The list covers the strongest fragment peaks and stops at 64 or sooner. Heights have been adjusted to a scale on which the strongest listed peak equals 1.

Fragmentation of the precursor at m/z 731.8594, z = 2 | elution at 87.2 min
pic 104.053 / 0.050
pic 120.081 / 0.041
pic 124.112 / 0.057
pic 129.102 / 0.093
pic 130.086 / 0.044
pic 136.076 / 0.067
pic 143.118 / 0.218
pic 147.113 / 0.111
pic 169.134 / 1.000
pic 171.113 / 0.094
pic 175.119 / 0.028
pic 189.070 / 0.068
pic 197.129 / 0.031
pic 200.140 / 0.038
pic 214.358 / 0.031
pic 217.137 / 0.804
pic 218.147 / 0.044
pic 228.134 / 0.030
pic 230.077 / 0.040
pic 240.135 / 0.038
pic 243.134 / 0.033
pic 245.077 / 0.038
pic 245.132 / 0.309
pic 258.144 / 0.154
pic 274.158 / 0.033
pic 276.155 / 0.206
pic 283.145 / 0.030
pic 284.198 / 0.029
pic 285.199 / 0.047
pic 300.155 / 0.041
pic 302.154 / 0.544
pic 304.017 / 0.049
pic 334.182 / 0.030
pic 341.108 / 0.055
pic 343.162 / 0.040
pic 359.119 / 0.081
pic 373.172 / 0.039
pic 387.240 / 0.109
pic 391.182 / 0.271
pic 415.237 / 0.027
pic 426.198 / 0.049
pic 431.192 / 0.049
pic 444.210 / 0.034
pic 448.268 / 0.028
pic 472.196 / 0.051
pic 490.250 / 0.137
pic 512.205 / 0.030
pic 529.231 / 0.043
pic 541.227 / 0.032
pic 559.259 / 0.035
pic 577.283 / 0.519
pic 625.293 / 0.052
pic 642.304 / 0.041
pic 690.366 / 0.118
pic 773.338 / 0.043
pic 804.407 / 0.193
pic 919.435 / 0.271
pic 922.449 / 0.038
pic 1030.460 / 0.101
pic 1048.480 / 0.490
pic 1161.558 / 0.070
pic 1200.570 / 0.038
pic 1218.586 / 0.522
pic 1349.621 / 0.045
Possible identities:
#1 LMGIEDNISVDEK - confident, 99%
Modified residues: none | Precursor mass error: +1.5 ppm | Matched intensity: 75% | Protein: Fructose-1,6-bisphosphate aldolase, class II (fba, A0ABN0BAG8) | Residues: 138-150 | Protein's organism: Helicobacter cinaedi | Observed mass: 1461.704 Da | Order not shown by the fragments: none
Fragment matches: 104.053 (imm M) | 129.102 (y1-H2O) | 130.086 (y1-NH3) | 143.118 (GI-CO internal) | 147.113 (y1) | 171.113 (GI internal) | 189.070 (MG internal) | 200.140 (NI-CO internal) | 217.137 (a2) | 228.134 (NI internal) | 230.077 (DN internal) | 243.134 (IE internal) | 245.077 (ED internal) | 245.132 (b2) | 258.144 (y2-H2O) | 274.158 (a3) | 276.155 (y2) | 300.155 (GIE internal) | 302.154 (b3) | 341.108 (EDN-H2O internal) | 343.162 (DNI internal) | 359.119 (EDN internal) | 373.172 (y3-H2O) | 387.240 (a4) | 391.182 (y3) | 415.237 (b4) | 490.250 (y4) | 577.283 (y5) | 690.366 (y6) | 804.407 (y7) | 919.435 (y8) | 1030.460 (y9-H2O) | 1048.480 (y9) | 1161.558 (y10) | 1200.570 (y11-H2O) | 1218.586 (y11) | 1349.621 (y12)

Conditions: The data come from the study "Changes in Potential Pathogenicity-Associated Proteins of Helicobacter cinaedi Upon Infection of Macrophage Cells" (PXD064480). Species sampled: Helicobacter cinaedi CCUG 18818 = ATCC BAA-847. Sample conditions: strain: ATCC BAA-847. Enzyme: trypsin. Data acquired on Q Exactive HF.